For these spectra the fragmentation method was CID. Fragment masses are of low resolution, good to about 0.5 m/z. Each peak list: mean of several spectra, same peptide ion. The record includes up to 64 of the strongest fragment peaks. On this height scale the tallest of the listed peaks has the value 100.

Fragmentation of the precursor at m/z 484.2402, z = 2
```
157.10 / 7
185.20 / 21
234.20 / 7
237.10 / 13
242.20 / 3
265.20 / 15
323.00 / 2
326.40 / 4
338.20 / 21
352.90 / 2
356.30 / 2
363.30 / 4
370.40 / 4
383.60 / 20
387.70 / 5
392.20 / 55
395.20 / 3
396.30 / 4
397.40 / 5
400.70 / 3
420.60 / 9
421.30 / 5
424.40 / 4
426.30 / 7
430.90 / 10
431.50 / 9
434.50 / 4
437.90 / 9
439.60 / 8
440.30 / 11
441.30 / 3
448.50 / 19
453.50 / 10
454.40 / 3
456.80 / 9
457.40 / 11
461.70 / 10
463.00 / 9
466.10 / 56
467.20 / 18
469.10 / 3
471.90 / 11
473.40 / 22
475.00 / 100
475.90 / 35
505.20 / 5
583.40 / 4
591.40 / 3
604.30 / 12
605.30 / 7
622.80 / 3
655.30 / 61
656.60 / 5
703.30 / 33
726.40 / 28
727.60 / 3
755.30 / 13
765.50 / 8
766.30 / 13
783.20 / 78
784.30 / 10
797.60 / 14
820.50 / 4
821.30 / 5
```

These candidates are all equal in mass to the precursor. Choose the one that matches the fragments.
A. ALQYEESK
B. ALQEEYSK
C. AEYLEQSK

Answer A: ALQYEESK.

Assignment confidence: very strong, 99%
Interpreted peaks:
- precursor-H2O++, 475.00
- y(6)+, 783.20
- y(5)+, 655.30
- y(6)++, 392.20
- b(2)+, 185.20
- y(6)-NH3+, 766.30
- y(6)+ 13C, 784.30
- y(2)+, 234.20
- a(2)+, 157.10
- b(7)+, 821.30
- y(3)+, 363.30